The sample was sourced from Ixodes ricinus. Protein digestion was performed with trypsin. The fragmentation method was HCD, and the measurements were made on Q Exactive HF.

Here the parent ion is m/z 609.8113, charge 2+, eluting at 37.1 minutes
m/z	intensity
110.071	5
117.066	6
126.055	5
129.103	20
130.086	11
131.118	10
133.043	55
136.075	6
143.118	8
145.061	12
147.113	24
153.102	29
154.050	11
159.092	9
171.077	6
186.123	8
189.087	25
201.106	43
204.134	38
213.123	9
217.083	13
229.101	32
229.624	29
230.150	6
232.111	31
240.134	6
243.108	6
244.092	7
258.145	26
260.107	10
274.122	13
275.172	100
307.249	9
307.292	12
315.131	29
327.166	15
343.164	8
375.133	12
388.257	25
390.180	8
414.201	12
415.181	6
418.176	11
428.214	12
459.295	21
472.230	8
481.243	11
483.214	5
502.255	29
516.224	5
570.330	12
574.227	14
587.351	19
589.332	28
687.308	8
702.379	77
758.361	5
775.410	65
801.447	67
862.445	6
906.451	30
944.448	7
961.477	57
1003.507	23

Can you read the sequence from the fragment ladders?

The precursor appears at m/z 609.8113 with charge 2+; its neutral mass is 1217.608 Da.

y series, C-terminal end first, starting from the mass of water plus a proton (19.018):
y1 147.113: +128.095 = K
y2 204.134: +57.021 = G
y3 275.172: +71.038 = A
y4 388.257: +113.085 = L/I
y5 459.295: +71.038 = A
y6 587.351: +128.056 = Q
y7 702.379: +115.028 = D
y8 801.447: +99.068 = V
y9 961.477: +160.030 = C(+57.02)
Delta mass, final y ion to intact peptide (MH+): 257.14 = possibly E + K, or R + T

b ions: N-terminus first, starting mass one proton (1.007):
b2 145.061: +144.054 = possibly G + S
b3 258.145: +113.084 = L/I
b4 418.176: +160.031 = C(+57.02)
b? 944.448: +526.272 = an unresolved gap
What remains between the final b ion and the whole peptide (MH+, less water)? 256.16 = possibly K + Q

These steps get as far as [144.054 Da]LC[Carbamidomethyl]VDQALAGK, leaving the gaps open. Leu and Ile weigh the same, so both are written L.

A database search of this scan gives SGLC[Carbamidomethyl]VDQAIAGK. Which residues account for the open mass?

144.054 = SG (calculated 144.053)
Total: 1217.607 Da calculated, 1217.608 Da from the precursor.

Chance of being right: 99%
Fragment assignments:
* 275.17 = y3
* 702.38 = y7
* 801.45 = y8
* 961.48 = y9
* 133.04 = imm C(cam)
* 204.13 = y2
* 232.11 = int(C[Carbamidomethyl]V-CO)
* 315.13 = int(DQA)
* 258.15 = b3
* 388.26 = y4
* 147.11 = y1
* 459.30 = y5
* 129.10 = y1-H2O
* 587.35 = y6
* 274.12 = int(LC[Carbamidomethyl])
* 414.20 = int(VDQA)
* 375.13 = int(C[Carbamidomethyl]VD)
* 428.21 = int(DQAI)
* 570.33 = y6-NH3
* 145.06 = b2
* 130.09 = y1-NH3
* 481.24 = y9(2+)
* 418.18 = b4
* 260.11 = int(C[Carbamidomethyl]V)
* 390.18 = a4
* 186.12 = y2-H2O
* 343.16 = int(VDQ)
* 244.09 = int(DQ)
* 944.45 = b9
* 230.15 = a3
* 240.13 = b3-H2O
* 117.07 = a2